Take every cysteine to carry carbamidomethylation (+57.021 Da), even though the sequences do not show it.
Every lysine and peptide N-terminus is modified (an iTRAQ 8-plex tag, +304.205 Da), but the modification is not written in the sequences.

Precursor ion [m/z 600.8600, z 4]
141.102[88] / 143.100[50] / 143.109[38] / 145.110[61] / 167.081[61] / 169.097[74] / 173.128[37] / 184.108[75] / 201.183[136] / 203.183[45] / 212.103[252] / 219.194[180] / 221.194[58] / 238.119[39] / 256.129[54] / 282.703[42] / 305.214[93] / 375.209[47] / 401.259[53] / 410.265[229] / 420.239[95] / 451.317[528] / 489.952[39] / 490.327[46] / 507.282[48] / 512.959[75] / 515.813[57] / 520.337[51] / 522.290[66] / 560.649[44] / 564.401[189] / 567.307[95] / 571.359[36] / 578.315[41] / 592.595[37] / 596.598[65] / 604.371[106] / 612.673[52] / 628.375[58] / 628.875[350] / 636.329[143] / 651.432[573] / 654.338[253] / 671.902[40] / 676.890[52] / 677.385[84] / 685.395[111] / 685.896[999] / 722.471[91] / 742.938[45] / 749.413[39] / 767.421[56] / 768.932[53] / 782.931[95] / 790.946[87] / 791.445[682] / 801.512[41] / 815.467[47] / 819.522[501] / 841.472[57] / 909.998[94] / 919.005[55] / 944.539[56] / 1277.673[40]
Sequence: DFSIGKNPNPASIK (99%)
Modifications: only the fixed ones; Chemical formula: C87[13C]21H178N27[15N]3O30; Mass error: +7.0 ppm; Cleavages seen: 11 of 13; Order not fixed by the main ion series: G5-K6, P8-N9
Assignments: [(451.317, "y1"), (564.401, "y2"), (282.703, "y2^2"), (651.432, "y3"), (722.471, "y4"), (819.522, "y5"), (410.265, "y5^2"), (515.813, "y7^2"), (420.239, "b1"), (567.307, "b2"), (654.338, "b3"), (767.421, "b4"), (628.875, "b6^2"), (685.896, "b7^2"), (791.445, "b9^2"), (919.005, "b12^2"), (801.512, "y5-H2O"), (401.259, "y5-H2O^2"), (636.329, "b3-H2O"), (749.413, "b4-H2O"), (676.890, "b7-H2O^2"), (677.385, "b7-NH3^2"), (782.931, "b9-NH3^2"), (909.998, "b12-H2O^2"), (596.598, "prec-NH3^4"), (141.102, "int(PA-CO)"), (169.097, "int(PA)"), (184.108, "int(NP-CO)"), (212.103, "int(NP)"), (238.119, "int(PAS-H2O)"), (256.129, "int(PAS)"), (490.327, "int(GK)"), (604.371, "int(GKN)"), (305.214, "tag ion")]

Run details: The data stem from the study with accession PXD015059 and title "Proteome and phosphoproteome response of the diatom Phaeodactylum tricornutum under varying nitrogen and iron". The analysed material came from Phaeodactylum tricornutum. Recorded for this sample: material: cells; fraction: fraction 2. Instrument = LTQ Orbitrap Velos.